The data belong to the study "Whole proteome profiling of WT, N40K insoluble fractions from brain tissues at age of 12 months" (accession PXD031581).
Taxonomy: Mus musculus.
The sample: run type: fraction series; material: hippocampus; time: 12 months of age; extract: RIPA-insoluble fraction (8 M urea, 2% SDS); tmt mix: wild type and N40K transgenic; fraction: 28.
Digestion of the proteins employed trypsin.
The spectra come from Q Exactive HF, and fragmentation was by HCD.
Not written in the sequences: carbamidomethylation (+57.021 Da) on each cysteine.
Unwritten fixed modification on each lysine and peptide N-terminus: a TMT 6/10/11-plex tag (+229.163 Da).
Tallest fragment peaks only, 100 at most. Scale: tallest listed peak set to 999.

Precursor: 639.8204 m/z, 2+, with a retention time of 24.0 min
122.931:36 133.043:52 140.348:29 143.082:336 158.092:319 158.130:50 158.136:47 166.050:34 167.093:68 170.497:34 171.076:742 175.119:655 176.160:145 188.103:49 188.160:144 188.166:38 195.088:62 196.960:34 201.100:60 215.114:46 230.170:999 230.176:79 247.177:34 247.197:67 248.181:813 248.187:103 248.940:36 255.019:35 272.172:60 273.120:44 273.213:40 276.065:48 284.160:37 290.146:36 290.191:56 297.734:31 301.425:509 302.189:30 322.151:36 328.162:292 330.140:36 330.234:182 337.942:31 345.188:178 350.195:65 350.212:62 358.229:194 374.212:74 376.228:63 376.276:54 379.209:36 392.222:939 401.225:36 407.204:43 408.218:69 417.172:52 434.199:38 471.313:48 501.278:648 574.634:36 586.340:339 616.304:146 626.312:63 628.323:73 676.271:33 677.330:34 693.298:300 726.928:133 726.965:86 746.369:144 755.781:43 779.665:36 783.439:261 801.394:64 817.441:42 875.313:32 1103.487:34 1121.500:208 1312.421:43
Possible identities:
#1 QLDCVSGDR - 0.99
Theoretical neutral mass: 1277.6237 Da | Explained intensity: 31% | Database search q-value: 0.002 | Neutral mass: 1277.626 Da
Marked peaks:
* 175.119 = y1 +R
* 290.146 = y2 +D
* 434.199 = y4 +SG
* 693.298 = y6 +CV
* 358.229 = b1 +Q
* 471.313 = b2 +L
* 586.340 = b3 +D
* 746.369 = b4 +C
* 158.092 = y1-NH3
* 273.120 = y2-NH3
* 330.140 = y3-NH3
* 417.172 = y4-NH3
* 676.271 = y6-NH3
* 330.234 = a1
* 133.043 = immonium C(cam)
* 230.170 = whole tag